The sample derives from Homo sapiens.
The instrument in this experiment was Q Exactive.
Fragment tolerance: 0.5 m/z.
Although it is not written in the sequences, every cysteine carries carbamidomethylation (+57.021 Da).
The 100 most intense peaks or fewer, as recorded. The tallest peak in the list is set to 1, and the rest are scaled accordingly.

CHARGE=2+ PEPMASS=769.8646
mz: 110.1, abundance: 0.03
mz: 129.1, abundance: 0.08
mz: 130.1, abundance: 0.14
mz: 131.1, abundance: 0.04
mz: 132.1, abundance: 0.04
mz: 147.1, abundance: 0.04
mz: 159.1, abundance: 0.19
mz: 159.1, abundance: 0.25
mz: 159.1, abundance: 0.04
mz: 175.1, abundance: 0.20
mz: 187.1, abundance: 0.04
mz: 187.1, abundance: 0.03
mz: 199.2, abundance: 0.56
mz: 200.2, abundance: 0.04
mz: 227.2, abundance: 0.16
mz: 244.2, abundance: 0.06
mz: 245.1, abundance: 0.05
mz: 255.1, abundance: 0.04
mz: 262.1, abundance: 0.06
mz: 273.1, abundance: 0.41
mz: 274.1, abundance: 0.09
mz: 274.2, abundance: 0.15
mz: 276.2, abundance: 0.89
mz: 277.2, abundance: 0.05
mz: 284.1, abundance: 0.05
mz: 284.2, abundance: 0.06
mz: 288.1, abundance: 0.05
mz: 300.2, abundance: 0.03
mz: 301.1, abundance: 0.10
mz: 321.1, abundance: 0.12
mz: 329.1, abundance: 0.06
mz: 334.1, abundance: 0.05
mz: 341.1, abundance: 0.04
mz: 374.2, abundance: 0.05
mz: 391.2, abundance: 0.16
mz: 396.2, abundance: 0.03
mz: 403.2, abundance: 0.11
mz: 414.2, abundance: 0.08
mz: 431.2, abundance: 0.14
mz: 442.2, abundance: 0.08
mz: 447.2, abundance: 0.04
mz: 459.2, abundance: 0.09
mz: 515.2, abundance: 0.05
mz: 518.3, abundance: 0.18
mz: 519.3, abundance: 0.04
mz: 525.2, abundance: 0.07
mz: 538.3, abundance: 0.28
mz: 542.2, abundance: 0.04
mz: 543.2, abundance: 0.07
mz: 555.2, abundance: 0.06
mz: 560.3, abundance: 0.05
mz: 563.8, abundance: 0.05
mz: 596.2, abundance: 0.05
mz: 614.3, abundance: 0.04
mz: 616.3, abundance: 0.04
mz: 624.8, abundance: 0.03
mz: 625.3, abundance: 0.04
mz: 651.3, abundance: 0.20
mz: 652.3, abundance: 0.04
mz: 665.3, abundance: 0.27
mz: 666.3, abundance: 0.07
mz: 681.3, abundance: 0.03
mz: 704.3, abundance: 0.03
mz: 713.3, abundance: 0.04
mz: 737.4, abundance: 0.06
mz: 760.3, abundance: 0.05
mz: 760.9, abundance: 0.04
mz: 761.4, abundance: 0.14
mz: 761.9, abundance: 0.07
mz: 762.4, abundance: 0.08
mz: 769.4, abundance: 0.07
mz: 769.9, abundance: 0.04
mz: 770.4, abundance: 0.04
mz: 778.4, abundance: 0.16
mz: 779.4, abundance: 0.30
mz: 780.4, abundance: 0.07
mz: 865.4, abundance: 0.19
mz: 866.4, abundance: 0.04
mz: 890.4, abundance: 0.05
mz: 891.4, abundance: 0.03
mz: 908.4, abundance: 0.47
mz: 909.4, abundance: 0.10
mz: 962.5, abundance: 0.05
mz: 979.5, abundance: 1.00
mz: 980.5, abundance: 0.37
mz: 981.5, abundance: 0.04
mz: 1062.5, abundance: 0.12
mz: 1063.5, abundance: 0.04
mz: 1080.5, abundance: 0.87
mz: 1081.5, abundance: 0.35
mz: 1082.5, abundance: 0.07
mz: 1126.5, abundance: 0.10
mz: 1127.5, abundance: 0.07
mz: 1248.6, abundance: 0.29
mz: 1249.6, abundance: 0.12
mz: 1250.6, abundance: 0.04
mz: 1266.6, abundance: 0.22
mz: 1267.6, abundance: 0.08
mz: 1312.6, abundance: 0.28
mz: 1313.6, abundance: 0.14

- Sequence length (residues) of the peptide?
  Length: 14 residues.

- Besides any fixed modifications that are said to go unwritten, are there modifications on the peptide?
  Yes, this peptide carries acetylation on the N-terminus.

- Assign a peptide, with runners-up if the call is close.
  [Acetyl]-SFDEEESITAGALK (confidence 95%)

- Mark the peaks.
  979.5 [b8] | 1080.5 [b9] | 980.5 [b8+i] | 1081.5 [b9+i] | 779.4 [b6] | 130.1 [b1] | 1062.5 [b9-H2O] | 459.2 [y5] | 129.1 [y1-H2O] | 780.4 [b6+i] | 560.3 [y6] | 374.2 [b3-H2O] | 1063.5 [b9-H2O+i] | 147.1 [y1]